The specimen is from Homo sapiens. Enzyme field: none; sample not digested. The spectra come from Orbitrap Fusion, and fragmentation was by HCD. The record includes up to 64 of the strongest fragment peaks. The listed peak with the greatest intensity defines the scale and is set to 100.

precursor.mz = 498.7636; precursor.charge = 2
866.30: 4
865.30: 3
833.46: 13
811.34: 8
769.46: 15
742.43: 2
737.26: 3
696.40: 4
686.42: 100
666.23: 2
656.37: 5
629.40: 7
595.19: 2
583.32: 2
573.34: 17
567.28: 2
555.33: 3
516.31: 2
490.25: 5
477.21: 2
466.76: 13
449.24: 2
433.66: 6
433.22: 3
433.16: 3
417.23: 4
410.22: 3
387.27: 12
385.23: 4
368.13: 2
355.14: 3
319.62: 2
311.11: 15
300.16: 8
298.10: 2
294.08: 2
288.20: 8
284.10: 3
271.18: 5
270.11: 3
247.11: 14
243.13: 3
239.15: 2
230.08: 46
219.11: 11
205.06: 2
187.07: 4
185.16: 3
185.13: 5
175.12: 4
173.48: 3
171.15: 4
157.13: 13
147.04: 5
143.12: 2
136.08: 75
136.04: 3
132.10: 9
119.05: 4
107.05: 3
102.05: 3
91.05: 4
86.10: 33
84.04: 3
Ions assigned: [(132.10, "y(1)"), (288.20, "y(2)"), (387.27, "y(3)"), (629.40, "y(5)"), (686.42, "y(6)"), (833.46, "y(7)"), (417.23, "y(7)++"), (311.11, "b(2)"), (368.13, "b(3)"), (433.22, "b(7)++"), (271.18, "y(2)-NH3"), (769.46, "y(7)-CH4SO"), (385.23, "y(7)-CH4SO++"), (247.11, "b(2)-CH4SO"), (466.76, "parent-CH4SO++"), (490.25, "parent-NH3++"), (187.07, "internal-GE"), (205.06, "internal-M(ox)G"), (243.13, "internal-EL"), (300.16, "internal-GEL"), (84.04, "imm E-H2O"), (86.10, "imm L/I"), (102.05, "imm E"), (136.08, "imm Y")]
Candidate: YM(ox)GELVRL
P(correct): 0.99
Runners-up: none close
PTMs: oxidation on M2; Molecular formula: C44H73N11O13S; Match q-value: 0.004; Neutral mass: 995.513 Da; Order taken from the database: E4-L5